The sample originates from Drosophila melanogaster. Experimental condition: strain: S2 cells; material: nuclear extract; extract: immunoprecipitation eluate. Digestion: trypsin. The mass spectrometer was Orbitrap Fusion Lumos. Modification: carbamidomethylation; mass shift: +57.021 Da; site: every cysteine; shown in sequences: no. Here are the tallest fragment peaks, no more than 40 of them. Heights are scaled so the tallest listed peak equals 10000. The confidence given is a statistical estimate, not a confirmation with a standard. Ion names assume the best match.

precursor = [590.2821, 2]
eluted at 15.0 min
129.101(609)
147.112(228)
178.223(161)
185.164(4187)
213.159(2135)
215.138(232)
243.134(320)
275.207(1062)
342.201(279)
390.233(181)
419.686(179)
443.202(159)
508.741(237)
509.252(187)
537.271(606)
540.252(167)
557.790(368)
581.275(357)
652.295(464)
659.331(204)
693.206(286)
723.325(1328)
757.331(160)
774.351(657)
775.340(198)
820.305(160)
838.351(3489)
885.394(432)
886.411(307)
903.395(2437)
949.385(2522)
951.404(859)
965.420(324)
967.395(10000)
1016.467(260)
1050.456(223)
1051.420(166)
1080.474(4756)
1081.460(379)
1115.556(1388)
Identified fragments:
147.112 → y1 +K
275.207 → y2 +K
390.233 → y3 +N[+0.9840]
537.271 → y4 +M[+15.9949]
652.295 → y5 +D
723.325 → y6 +A
838.351 → y7 +D
419.686 → y7++
967.395 → y8 +E
1080.474 → y9 +L
213.159 → b2 +VL
342.201 → b3 +E
129.101 → y1-H2O
659.331 → y6-CH4SO
949.385 → y8-H2O
185.164 → a2
581.275 → prec-H2O++
215.138 → internal-LE-CO
243.134 → internal-LE
Putative IDs:
* VLEDADM[+15.9949]N[+0.9840]KK | high, 99%
Modified residues: oxidation on M7 and deamidation on N8; Calculated monoisotopic mass: 1178.5489 Da; Matched intensity: 78%; Bonds covered: 9 of 9; Species: Drosophila melanogaster; Precursor neutral mass: 1178.550 Da